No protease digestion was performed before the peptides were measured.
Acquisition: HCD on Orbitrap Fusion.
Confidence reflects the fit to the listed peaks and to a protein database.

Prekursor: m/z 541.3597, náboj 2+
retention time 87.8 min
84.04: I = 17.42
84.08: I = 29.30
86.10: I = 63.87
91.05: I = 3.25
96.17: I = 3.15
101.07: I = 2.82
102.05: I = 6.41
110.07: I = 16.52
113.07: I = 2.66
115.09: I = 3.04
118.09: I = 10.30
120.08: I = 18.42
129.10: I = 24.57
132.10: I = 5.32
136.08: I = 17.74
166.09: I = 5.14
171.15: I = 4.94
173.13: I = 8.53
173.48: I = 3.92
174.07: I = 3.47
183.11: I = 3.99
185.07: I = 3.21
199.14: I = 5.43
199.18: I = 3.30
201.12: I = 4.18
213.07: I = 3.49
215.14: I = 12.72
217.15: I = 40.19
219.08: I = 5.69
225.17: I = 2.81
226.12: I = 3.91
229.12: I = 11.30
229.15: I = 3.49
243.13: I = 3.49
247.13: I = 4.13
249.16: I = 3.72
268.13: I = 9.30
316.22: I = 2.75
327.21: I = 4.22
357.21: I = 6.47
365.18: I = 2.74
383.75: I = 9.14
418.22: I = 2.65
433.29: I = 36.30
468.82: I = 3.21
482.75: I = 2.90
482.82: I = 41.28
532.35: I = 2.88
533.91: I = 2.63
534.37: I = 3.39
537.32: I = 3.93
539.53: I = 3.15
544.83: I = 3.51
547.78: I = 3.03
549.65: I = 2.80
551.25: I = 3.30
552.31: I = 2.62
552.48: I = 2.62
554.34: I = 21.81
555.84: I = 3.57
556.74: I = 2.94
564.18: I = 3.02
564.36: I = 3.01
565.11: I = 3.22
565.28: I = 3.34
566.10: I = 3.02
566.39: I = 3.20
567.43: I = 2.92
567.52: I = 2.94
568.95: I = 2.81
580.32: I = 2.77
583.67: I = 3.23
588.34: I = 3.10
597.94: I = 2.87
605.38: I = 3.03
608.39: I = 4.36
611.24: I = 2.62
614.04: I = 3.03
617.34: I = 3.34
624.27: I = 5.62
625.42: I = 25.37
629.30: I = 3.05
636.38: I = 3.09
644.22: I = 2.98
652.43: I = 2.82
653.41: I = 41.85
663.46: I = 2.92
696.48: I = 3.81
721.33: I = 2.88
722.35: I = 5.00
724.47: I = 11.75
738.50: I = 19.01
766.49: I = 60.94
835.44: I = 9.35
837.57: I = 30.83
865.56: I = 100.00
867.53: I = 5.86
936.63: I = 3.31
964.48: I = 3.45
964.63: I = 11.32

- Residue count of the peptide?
  10 residues in total.

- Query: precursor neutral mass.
  In daltons, 1080.705, from (m/z − 1.00728) × 2.

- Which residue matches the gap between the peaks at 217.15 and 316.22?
  The peaks are 99.07 apart, matching valine (V) with residue mass 99.07.

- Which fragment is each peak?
  86.10 -> Imm-L/I, 118.09 -> y1, 199.14 -> y2-H2O, 217.15 -> y2, 316.22 -> y3, 327.21 -> b6^2+, 383.75 -> b7^2+, 433.29 -> b8^2+, 482.82 -> b9^2+, 532.35 -> p-H2O^2+, 537.32 -> b5-NH3, 554.34 -> b5, 625.42 -> a6, 636.38 -> b6-NH3, 653.41 -> b6, 738.50 -> a7, 766.49 -> b7, 837.57 -> a8, 865.56 -> b8, 936.63 -> a9, 964.63 -> b9

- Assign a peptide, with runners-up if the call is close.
  RLLGNVLVVV
Match probability: 99%

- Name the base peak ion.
  The ion b8 accounts for m/z 865.56: the first 8 residues (RLLGNVLV), charge 1+.